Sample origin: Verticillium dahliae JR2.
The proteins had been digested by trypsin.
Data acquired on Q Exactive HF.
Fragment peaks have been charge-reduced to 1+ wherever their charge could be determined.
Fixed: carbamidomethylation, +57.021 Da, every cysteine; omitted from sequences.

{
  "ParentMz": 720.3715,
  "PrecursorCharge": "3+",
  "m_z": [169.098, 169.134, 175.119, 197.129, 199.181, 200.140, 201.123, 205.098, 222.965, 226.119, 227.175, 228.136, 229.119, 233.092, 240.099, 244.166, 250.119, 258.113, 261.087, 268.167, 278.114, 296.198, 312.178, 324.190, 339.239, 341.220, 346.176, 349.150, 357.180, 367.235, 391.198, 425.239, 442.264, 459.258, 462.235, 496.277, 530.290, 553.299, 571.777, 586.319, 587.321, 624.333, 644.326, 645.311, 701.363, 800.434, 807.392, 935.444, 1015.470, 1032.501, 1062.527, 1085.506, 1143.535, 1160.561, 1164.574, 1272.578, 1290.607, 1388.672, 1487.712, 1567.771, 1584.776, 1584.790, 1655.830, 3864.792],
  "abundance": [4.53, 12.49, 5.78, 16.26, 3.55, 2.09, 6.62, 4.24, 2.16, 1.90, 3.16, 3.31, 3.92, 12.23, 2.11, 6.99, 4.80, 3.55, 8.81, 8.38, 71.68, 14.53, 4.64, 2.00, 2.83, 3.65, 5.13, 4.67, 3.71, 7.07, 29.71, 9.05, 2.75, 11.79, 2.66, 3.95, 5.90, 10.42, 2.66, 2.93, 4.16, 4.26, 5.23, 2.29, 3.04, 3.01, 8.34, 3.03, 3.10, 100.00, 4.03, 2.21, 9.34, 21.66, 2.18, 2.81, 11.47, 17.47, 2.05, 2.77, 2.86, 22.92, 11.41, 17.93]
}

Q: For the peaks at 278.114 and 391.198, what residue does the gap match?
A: gap=113.084; residue=leucine or isoleucine (L/I); residue mass=113.084

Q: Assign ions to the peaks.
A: 175.119 -> y1 +R, 312.178 -> y2 +H, 644.326 -> y5 +NAF, 807.392 -> y6 +Y, 935.444 -> y7 +Q, 1032.501 -> y8 +P, 1160.561 -> y9 +Q, 645.311 -> y10++ +E, 1388.672 -> y11 +V, 1584.790 -> y13 +PV, 1655.830 -> y14 +A, 278.114 -> b2 +YN, 391.198 -> b3 +L, 1015.470 -> y8-NH3, 1143.535 -> y9-NH3, 1272.578 -> y10-NH3, 1567.771 -> y13-NH3, 261.087 -> b2-NH3, 250.119 -> a2, 169.098 -> int. AP, 169.134 -> int. PV-CO, 197.129 -> int. PV, 199.181 -> int. LI-CO, 200.140 -> int. NL-CO, 201.123 -> int. VE-CO, 226.119 -> int. QP, 227.175 -> int. LI, 228.136 -> int. NL, 229.119 -> int. VE, 268.167 -> int. APV, 296.198 -> int. PVV, 341.220 -> int. NLI, 349.150 -> int. YNA, 357.180 -> int. VEQ, 367.235 -> int. APVV, 425.239 -> int. PVVE, 553.299 -> int. PVVEQ

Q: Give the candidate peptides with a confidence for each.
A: YNLIAPVVEQPQYNAFHR
Est. probability: 99%
Runners-up: none

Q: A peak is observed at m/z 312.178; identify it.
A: The ion at m/z 312.178 is y2, corresponding to the last 2 residues (HR), charge 1+.